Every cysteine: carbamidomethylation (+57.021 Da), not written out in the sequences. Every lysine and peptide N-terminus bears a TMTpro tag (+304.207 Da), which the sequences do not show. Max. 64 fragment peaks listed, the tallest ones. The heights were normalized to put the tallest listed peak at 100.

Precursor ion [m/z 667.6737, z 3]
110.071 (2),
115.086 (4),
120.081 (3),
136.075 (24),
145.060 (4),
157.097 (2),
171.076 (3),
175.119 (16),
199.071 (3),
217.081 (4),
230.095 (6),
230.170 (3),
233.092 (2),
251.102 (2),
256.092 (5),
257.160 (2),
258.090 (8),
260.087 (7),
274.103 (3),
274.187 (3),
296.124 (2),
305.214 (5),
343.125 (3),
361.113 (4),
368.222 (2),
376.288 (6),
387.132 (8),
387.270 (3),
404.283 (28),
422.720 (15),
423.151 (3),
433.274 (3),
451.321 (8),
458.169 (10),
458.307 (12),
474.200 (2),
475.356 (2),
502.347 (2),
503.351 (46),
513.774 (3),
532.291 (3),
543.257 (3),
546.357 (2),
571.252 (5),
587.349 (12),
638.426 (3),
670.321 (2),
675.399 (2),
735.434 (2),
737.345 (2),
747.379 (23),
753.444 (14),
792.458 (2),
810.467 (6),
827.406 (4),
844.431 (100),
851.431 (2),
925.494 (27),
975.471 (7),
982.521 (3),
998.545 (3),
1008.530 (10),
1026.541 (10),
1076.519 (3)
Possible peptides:
  VVYSGDTMPCEALVR, probability 0.99
PTMs: only the fixed ones | Formula: C80[13C]7H142N20[15N]2O27S2 | Error: -1.9 ppm | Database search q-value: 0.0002 | Protein match: Zinc phosphodiesterase ELAC protein 2 (ELAC2, Q9BQ52) | Location: 661-675 | Neutral mass: 1999.999 Da | Order not fixed by the main ion series: Y3-S4
Identified fragments:
110.071 (2) n/a,
115.086 (4) n/a,
120.081 (3) n/a,
136.075 (24) immonium Y,
145.060 (4) int. SG,
157.097 (2) n/a,
171.076 (3) n/a,
175.119 (16) y1+,
199.071 (3) int. DT-H2O,
217.081 (4) int. DT,
230.095 (6) int. PC-CO,
230.170 (3) n/a,
233.092 (2) int. YS-H2O,
251.102 (2) int. YS,
256.092 (5) int. GDT-H2O,
257.160 (2) y2-NH3+,
258.090 (8) int. PC,
260.087 (7) int. SGD,
274.103 (3) int. GDT,
274.187 (3) y2+,
296.124 (2) n/a,
305.214 (5) tag ion,
343.125 (3) n/a,
361.113 (4) n/a,
368.222 (2) n/a,
376.288 (6) a1+,
387.132 (8) int. PCE,
387.270 (3) y3+,
404.283 (28) b1+,
422.720 (15) y7++,
423.151 (3) int. YSGD,
433.274 (3) n/a,
451.321 (8) n/a,
458.169 (10) int. PCEA,
458.307 (12) y4+,
474.200 (2) int. CEAL,
475.356 (2) a2+,
502.347 (2) n/a,
503.351 (46) b2+,
513.774 (3) n/a,
532.291 (3) n/a,
543.257 (3) n/a,
546.357 (2) n/a,
571.252 (5) int. PCEAL,
587.349 (12) y5+,
638.426 (3) n/a,
670.321 (2) int. PCEALV,
675.399 (2) n/a,
735.434 (2) b4-H2O+,
737.345 (2) n/a,
747.379 (23) y6+,
753.444 (14) b4+,
792.458 (2) b5-H2O+,
810.467 (6) b5+,
827.406 (4) y7-NH3+,
844.431 (100) y7+,
851.431 (2) n/a,
925.494 (27) b6+,
975.471 (7) y8+,
982.521 (3) n/a,
998.545 (3) a7+,
1008.530 (10) b7-H2O+,
1026.541 (10) b7+,
1076.519 (3) y9+

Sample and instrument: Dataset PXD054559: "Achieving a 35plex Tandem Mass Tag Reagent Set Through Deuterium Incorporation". Sample source (organism): Homo sapiens. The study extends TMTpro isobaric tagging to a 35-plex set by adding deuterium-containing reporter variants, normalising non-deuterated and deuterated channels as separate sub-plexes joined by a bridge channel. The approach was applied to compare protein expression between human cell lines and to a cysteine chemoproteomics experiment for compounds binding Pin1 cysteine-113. Sample conditions: material: cells. Enzymatic digestion was performed using trypsin. The method of fragmentation was HCD.